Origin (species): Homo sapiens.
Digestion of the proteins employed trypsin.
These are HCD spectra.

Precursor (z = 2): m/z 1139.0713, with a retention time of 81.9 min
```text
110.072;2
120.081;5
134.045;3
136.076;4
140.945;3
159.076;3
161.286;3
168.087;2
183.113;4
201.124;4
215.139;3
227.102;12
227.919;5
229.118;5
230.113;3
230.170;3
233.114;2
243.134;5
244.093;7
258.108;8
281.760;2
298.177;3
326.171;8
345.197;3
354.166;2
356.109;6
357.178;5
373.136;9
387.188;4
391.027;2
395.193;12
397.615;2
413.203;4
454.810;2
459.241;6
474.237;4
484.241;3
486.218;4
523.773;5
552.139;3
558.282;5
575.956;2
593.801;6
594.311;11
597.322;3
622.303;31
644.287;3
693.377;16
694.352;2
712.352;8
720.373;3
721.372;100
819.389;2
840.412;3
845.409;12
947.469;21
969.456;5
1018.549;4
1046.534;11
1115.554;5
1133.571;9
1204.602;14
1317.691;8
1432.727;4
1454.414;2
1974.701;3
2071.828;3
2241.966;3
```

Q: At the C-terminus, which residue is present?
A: It is aspartate (D).

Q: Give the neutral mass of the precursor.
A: Using (m/z − 1.00728) × 2, the mass is 2276.128 Da.

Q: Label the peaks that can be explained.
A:
y1: 134.05
y2: 233.11
b1: 345.20
b2: 459.24
b3: 622.30
b4: 721.37
b6: 947.47
b7: 1046.53
b8: 1133.57
b9: 1204.60
b10: 1317.69
b11: 1432.73
b8-H2O: 1115.55
a3: 594.31
a4: 693.38
a7: 1018.55
int(SA): 159.08
int(EV-CO): 201.12
int(EI-CO): 215.14
int(PE): 227.10
int(EV): 229.12
int(QE-CO): 230.11
int(EI): 243.13
int(DQ): 244.09
int(QE): 258.11
int(VPE): 326.17
int(LDQ): 357.18
int(DQE): 373.14
int(EVSA): 387.19
int(PEVS): 413.20
int(NYVP): 474.24
int(PEVSA): 484.24
int(LDQE): 486.22
int(PEVSAL): 597.32
Y immonium: 136.08
intact tag: 230.17

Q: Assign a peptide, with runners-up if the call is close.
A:
1) [TMT6plex]-DNYVPEVSALDQEIIEVD: 99%

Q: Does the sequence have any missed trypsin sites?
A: Missed sites: 0.

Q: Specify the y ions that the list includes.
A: y1 and y2.